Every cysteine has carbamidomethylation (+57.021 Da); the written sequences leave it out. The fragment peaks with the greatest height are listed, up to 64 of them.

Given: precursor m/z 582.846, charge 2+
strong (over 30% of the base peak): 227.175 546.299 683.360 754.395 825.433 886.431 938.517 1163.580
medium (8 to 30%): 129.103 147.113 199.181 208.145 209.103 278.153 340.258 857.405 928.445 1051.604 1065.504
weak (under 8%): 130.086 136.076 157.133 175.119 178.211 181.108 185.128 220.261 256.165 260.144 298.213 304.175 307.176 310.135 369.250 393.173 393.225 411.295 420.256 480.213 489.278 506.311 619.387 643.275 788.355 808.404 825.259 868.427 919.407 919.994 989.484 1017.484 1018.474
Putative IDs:
  IIIAAHGNSLR [50%]
  ILIAAHGNSLR [50%]
I/L variants: identical fragment masses.
Fragment assignments, taking the likeliest candidate: y1 (175.119), y4 (489.278), y5 (546.299), y6 (683.360), y7 (754.395), y8 (825.433), y9 (938.517), y10 (1051.604), b2 (227.175), b3 (340.258), b4 (411.295), b6 (619.387), y8-NH3 (808.404), a2 (199.181), int(IA-CO) (157.133), int(AH-CO) (181.108), int(IA) (185.128), int(AH) (209.103), int(IAA) (256.165), int(IIA) (298.213), int(IIAA) (369.250), int(IAAH) (393.225)

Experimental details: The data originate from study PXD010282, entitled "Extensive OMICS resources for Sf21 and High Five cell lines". Species listed for the study: Spodoptera frugiperda and Trichoplusia ni. Sample conditions: strain: High Five; material: cells; extract: tryptic peptides, high pH reversed-phase prefractionated; method: MaxQuant Andromeda peak list, HCD FTMS. Enzyme: trypsin. The peak lists were processed by MaxQuant, which moves fragments of known charge to their 1+ m/z.